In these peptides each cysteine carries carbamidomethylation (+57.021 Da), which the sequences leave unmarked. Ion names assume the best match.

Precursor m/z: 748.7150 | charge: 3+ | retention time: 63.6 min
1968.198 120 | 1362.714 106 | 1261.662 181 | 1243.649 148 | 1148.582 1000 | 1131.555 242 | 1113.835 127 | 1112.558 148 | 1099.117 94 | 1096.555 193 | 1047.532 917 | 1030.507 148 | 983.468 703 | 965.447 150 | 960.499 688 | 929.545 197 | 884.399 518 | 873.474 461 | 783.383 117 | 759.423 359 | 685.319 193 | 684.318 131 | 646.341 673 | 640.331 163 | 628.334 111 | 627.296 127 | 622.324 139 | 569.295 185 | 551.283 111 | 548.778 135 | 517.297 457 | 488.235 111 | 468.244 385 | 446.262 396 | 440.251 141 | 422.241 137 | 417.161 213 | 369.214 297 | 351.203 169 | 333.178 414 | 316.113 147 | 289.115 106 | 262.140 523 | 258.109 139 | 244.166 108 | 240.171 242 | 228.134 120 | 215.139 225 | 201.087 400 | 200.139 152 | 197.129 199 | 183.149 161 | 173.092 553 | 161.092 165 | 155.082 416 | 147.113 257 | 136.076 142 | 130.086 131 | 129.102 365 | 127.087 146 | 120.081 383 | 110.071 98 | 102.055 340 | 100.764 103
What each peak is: 147.11 -> y1; 262.14 -> y2; 333.18 -> y3; 446.26 -> y4; 517.30 -> y5; 646.34 -> y6; 759.42 -> y7; 873.47 -> y8; 960.50 -> y9; 1047.53 -> y10; 1148.58 -> y11; 1261.66 -> y12; 201.09 -> b2; 258.11 -> b3; 468.24 -> b5; 569.30 -> b6; 640.33 -> b7; 884.40 -> b9; 983.47 -> b10; 1096.56 -> b11; 129.10 -> y1-H2O; 130.09 -> y1-NH3; 628.33 -> y6-H2O; 1030.51 -> y10-NH3; 1131.56 -> y11-NH3; 1243.65 -> y12-H2O; 551.28 -> b6-H2O; 622.32 -> b7-H2O; 173.09 -> a2; 440.25 -> a5; 127.09 -> internal GP-CO; 155.08 -> internal GP; 197.13 -> internal IT-H2O; 200.14 -> internal NI-CO; 215.14 -> internal IT; 228.13 -> internal NI; 289.12 -> internal SSN; 316.11 -> internal AED; 369.21 -> internal GPIT; 417.16 -> internal TAED; 627.30 -> internal PITAED; 102.06 -> immonium E
Proposed sequence: AEGPITAEDVLTSSNIEALADK
How sure: near certain, 99%
Molecular formula: C95H158N24O38
Calculated monoisotopic mass: 2243.1169 Da
Precursor error: +2.8 ppm
Matched intensity: 80%
Cleavages seen: 18 of 21
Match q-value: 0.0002
Protein: Polyketide synthase Pks13 (pks13, I6X8D2)
Location: 1421-1442
Species: Mycobacterium tuberculosis
Precursor neutral mass: 2243.123 Da

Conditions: The study covers Homo sapiens and Mycobacterium tuberculosis H37Rv. Sample details: material: exhaled breath condensate; extract: total protein, trypsin digest. Proteins were cut into peptides with trypsin. The data come from Q Exactive HF-X.